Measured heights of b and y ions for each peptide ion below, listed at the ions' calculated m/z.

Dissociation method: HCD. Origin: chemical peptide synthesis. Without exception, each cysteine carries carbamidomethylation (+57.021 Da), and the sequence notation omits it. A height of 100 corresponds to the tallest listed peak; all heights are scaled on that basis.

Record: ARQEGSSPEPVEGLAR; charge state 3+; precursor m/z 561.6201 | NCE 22
(358.670, 3) = b(7)^2+
(371.216, 100) = y(7)^2+
(407.196, 7) = b(8)^2+
(416.262, 9) = y(4)
(471.717, 30) = b(9)^2+
(484.264, 46) = y(9)^2+
(520.244, 7) = b(10)^2+
(527.780, 5) = y(10)^2+
(542.268, 1) = b(5)
(545.304, 13) = y(5)
(569.778, 5) = b(11)^2+
(629.300, 6) = b(6)
(634.299, 4) = b(12)^2+
(644.373, 4) = y(6)
(716.332, 33) = b(7)
(741.425, 46) = y(7)
(870.468, 2) = y(8)
(942.428, 25) = b(9)
(967.521, 4) = y(9)

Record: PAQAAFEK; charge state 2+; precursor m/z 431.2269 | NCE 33
(147.113, 100) = y(1)
(169.097, 33) = b(2)
(276.155, 23) = y(2)
(297.156, 31) = b(3)
(368.193, 20) = b(4)
(423.224, 37) = y(3)
(439.230, 16) = b(5)
(494.261, 29) = y(4)
(565.298, 40) = y(5)
(693.357, 28) = y(6)
(764.394, 65) = y(7)

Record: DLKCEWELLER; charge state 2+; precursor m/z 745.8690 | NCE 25
(175.119, 10) = y(1)
(229.118, 3) = b(2)
(304.162, 10) = y(2)
(357.213, 10) = b(3)
(417.246, 11) = y(3)
(517.244, 16) = b(4)
(530.330, 13) = y(4)
(567.766, 3) = y(8)^2+
(631.814, 100) = y(9)^2+
(646.286, 12) = b(5)
(659.372, 16) = y(5)
(688.356, 86) = y(10)^2+
(832.366, 5) = b(6)
(845.452, 27) = y(6)
(961.408, 5) = b(7)
(974.494, 27) = y(7)
(1074.492, 4) = b(8)
(1134.525, 76) = y(8)
(1187.577, 3) = b(9)
(1262.620, 7) = y(9)
(1316.619, 4) = b(10)

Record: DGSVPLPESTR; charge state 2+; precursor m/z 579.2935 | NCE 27
(173.056, 1) = b(2)
(260.088, 20) = b(3)
(295.151, 3) = y(5)^2+
(359.156, 4) = b(4)
(400.219, 17) = y(7)^2+
(449.753, 4) = y(8)^2+
(589.294, 19) = y(5)
(702.378, 2) = y(6)
(799.431, 100) = y(7)
(898.499, 2) = y(8)

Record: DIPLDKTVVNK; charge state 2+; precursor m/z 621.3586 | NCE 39
(147.113, 55) = y(1)
(229.118, 21) = b(2)
(261.156, 50) = y(2)
(326.171, 44) = b(3)
(360.224, 27) = y(3)
(458.777, 12) = y(8)^2+
(459.293, 20) = y(4)
(507.303, 100) = y(9)^2+
(560.340, 24) = y(5)
(688.435, 23) = y(6)
(803.462, 52) = y(7)
(916.546, 30) = y(8)
(1013.599, 37) = y(9)

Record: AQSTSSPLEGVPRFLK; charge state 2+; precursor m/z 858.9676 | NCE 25
(147.113, 7) = y(1)
(200.103, 29) = b(2)
(475.215, 4) = b(5)
(562.247, 18) = b(6)
(578.348, 4) = y(10)^2+
(660.419, 93) = y(5)
(665.380, 7) = y(12)^2+
(715.904, 11) = y(13)^2+
(759.420, 54) = y(14)^2+
(785.915, 21) = b(15)^2+
(816.509, 39) = y(7)
(823.449, 11) = y(15)^2+
(901.426, 14) = b(9)
(945.552, 11) = y(8)
(1057.516, 36) = b(11)
(1155.688, 100) = y(10)
(1242.720, 21) = y(11)
(1329.753, 25) = y(12)
(1430.800, 7) = y(13)
(1517.832, 11) = y(14)

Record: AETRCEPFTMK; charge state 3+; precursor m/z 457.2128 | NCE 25
(147.113, 6) = y(1)
(201.087, 19) = b(2)
(229.622, 1) = b(4)^2+
(278.153, 4) = y(2)
(309.637, 2) = b(5)^2+
(312.165, 13) = y(5)^2+
(374.158, 4) = b(6)^2+
(379.201, 7) = y(3)
(422.685, 2) = b(7)^2+
(458.236, 1) = b(4)
(526.269, 6) = y(4)
(534.752, 3) = y(8)^2+
(585.276, 100) = y(9)^2+
(618.266, 3) = b(5)
(623.322, 26) = y(5)
(649.797, 31) = y(10)^2+
(747.309, 7) = b(6)

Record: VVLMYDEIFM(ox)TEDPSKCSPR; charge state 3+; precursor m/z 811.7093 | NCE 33
(175.119, 13) = y(1)
(199.144, 78) = b(2)
(272.172, 4) = y(2)
(312.228, 33) = b(3)
(359.204, 11) = y(3)
(519.234, 15) = y(4)
(647.329, 5) = y(5)
(662.287, 6) = y(11)^2+
(735.821, 15) = y(12)^2+
(792.363, 11) = y(13)^2+
(831.414, 100) = y(7)
(856.885, 5) = y(14)^2+
(914.398, 12) = y(15)^2+
(946.441, 17) = y(8)
(995.930, 25) = y(16)^2+
(1061.450, 12) = y(17)^2+
(1075.484, 12) = y(9)
(1117.992, 13) = y(18)^2+
(1176.531, 25) = y(10)
(1323.567, 6) = y(11)
(1470.635, 5) = y(12)

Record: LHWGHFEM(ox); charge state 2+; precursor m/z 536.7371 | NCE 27
(166.053, 100) = y(1)
(251.150, 42) = b(2)
(295.096, 11) = y(2)
(437.230, 7) = b(3)
(442.164, 4) = y(3)
(454.214, 12) = b(7)^2+
(480.195, 40) = y(7)^2+
(579.223, 8) = y(4)
(631.310, 8) = b(5)
(636.245, 7) = y(5)
(778.378, 7) = b(6)
(822.324, 45) = y(6)
(907.421, 16) = b(7)

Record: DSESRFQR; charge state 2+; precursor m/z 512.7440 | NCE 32
(175.119, 18) = y(1)
(203.066, 5) = b(2)
(303.178, 4) = y(2)
(347.193, 40) = y(5)^2+
(450.246, 7) = y(3)
(455.230, 100) = y(7)^2+
(575.242, 4) = b(5)
(722.310, 2) = b(6)
(850.369, 13) = b(7)

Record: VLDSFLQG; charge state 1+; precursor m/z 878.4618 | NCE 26
(204.098, 20) = y(2)
(213.160, 12) = b(2)
(317.182, 21) = y(3)
(328.187, 16) = b(3)
(415.219, 15) = b(4)
(464.250, 13) = y(4)
(562.287, 100) = b(5)
(666.309, 5) = y(6)
(675.371, 72) = b(6)
(779.393, 44) = y(7)
(803.430, 48) = b(7)

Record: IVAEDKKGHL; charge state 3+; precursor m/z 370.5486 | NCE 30
(132.102, 8) = y(1)
(213.160, 12) = b(2)
(269.161, 8) = y(2)
(291.690, 12) = y(5)^2+
(326.182, 12) = y(3)
(349.203, 17) = y(6)^2+
(413.725, 14) = y(7)^2+
(449.243, 100) = y(8)^2+
(454.277, 17) = y(4)
(489.772, 5) = b(9)^2+
(498.777, 37) = y(9)^2+
(582.372, 14) = y(5)
(697.399, 30) = y(6)
(826.442, 18) = y(7)
(897.479, 12) = y(8)

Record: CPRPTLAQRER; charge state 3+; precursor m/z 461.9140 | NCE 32
(175.119, 57) = y(1)
(258.091, 4) = b(2)
(304.162, 10) = y(2)
(306.650, 11) = b(5)^2+
(330.183, 9) = y(5)^2+
(363.192, 6) = b(6)^2+
(398.710, 4) = b(7)^2+
(414.192, 11) = b(3)
(485.775, 100) = y(8)^2+
(540.790, 17) = b(9)^2+
(588.321, 4) = y(4)
(605.311, 36) = b(10)^2+
(612.292, 40) = b(5)
(659.358, 7) = y(5)
(725.376, 21) = b(6)
(796.413, 13) = b(7)
(924.472, 4) = b(8)